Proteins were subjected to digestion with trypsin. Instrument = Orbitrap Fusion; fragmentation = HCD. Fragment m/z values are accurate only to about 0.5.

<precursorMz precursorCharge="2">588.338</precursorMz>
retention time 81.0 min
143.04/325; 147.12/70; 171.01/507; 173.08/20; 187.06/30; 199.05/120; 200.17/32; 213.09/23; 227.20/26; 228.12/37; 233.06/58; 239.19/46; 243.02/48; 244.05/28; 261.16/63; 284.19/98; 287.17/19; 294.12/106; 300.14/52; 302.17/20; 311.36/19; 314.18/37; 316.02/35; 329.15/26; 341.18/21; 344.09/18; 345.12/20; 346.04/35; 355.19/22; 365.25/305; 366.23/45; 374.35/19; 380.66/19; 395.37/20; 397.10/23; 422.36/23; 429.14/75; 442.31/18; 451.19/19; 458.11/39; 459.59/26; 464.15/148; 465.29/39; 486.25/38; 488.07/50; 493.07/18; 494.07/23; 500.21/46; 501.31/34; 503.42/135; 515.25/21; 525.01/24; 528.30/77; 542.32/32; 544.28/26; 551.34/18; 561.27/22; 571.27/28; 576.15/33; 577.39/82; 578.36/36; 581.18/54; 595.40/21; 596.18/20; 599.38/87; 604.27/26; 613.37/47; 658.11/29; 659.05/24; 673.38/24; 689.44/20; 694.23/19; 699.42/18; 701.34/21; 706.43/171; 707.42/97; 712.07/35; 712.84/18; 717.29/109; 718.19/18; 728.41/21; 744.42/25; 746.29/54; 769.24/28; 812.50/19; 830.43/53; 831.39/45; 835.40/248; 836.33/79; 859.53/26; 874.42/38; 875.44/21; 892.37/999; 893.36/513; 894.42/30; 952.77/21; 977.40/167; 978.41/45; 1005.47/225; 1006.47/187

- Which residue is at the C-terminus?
  Lysine (K)

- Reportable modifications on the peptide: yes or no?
  None.

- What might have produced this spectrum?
  GLLGEELVAFK
Confidence: 0.99
Could also be: none in contention

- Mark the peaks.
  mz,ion
147.12,y1
294.12,y2
365.25,y3
464.15,y4
577.39,y5
706.43,y6
835.40,y7
892.37,y8
1005.47,y9
503.42,y9(2+)
171.01,b2
284.19,b3
341.18,b4
599.38,b6
874.42,y8-18
581.18,b6-18
143.04,a2
366.23,y3 13C
465.29,y4 13C
578.36,y5 13C
707.42,y6 13C
836.33,y7 13C
893.36,y8 13C